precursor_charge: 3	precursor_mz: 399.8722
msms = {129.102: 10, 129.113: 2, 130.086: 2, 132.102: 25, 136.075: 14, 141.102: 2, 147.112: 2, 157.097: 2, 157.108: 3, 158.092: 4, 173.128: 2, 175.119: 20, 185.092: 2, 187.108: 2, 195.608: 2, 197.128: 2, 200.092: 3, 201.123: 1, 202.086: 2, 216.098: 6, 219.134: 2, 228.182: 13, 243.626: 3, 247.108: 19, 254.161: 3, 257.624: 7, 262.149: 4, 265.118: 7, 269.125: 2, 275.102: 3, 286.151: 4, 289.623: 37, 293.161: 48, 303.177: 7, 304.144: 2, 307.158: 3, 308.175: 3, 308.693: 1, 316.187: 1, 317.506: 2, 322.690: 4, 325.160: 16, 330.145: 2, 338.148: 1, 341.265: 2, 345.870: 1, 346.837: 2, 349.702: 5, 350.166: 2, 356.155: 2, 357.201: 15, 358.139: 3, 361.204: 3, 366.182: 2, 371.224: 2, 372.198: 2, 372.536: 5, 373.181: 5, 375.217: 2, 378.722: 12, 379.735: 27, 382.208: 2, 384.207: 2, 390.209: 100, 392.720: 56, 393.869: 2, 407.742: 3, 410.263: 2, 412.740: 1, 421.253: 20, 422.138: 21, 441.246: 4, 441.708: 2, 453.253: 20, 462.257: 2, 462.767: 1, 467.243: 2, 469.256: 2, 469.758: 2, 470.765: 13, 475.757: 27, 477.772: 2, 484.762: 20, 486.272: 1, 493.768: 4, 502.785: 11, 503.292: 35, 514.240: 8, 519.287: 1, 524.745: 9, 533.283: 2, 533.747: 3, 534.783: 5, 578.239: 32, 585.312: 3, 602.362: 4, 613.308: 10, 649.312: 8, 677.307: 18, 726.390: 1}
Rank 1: EYM(ox)RVISQR
Estimated probability: 0.99
Lower-ranked matches: -
Modifications: oxidation on M3
Formula: C50H84N16O16S
Theoretical neutral mass: 1196.5972 Da
Error: -2.0 ppm
Share of listed intensity explained: 49%
Bonds covered: 8 of 8
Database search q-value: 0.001
Peak assignments:
mz,ion
129.113,imm R
136.075,imm Y
157.108,y1-H2O
158.092,y1-NH3
173.128,int. IS-CO
175.119,y1
195.608,y3^2+
201.123,int. IS
216.098,int. SQ
265.118,a2
275.102,b2-H2O
286.151,y2-NH3
289.623,b4-H2O^2+
303.177,y2
304.144,int. M(ox)R
371.224,y6-NH3^2+
372.198,y3-H2O
373.181,y3-NH3
379.735,y6^2+
390.209,y3
393.869,precursor-H2O^3+
421.253,y7-CH4SO^2+
422.138,b3-H2O
453.253,y7^2+
502.785,y8-CH4SO^2+
503.292,y4
534.783,y8^2+
578.239,b4-H2O
602.362,y5
677.307,b5-H2O

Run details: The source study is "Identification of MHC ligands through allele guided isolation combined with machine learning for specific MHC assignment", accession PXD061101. Sample species: Homo sapiens. The sample: strain: LP-1; material: cell line MHC class I immunopeptides; extract: sequential acetonitrile elution (mix). No protease step here; the peptides were measured undigested. Instrument: Q Exactive (fragmentation by HCD).